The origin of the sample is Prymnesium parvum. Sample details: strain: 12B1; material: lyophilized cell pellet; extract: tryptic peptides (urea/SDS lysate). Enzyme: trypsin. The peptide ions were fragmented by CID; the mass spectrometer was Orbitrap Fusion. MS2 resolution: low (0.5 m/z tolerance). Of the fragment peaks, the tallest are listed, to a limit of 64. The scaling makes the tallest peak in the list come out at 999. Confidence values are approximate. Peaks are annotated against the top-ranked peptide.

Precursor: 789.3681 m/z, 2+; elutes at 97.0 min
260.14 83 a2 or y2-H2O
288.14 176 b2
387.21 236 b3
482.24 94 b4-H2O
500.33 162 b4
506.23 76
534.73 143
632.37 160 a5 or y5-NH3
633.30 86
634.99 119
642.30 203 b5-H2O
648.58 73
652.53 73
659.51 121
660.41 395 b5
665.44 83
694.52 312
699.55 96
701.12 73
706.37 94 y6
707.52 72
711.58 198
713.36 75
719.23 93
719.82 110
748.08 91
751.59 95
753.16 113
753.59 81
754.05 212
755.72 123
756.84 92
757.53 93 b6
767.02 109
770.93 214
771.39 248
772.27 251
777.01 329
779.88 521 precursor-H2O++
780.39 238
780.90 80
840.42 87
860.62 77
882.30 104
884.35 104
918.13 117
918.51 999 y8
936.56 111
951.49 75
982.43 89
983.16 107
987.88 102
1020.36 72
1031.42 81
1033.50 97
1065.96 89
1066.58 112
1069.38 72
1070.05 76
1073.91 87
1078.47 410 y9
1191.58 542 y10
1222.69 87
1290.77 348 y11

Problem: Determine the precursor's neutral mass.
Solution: Evaluating 2 × (m/z − 1.00728) gives 1576.722 Da.

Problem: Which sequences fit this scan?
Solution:
- TWVLC(cam)PDGELEMK (99%)

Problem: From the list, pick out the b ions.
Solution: b2, b3, b4, b5 and b6.

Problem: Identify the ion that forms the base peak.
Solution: The peak at m/z 918.51 is assigned to y8, which represents the last 8 residues (PDGELEMK), charge 1+.

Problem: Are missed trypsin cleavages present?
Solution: No.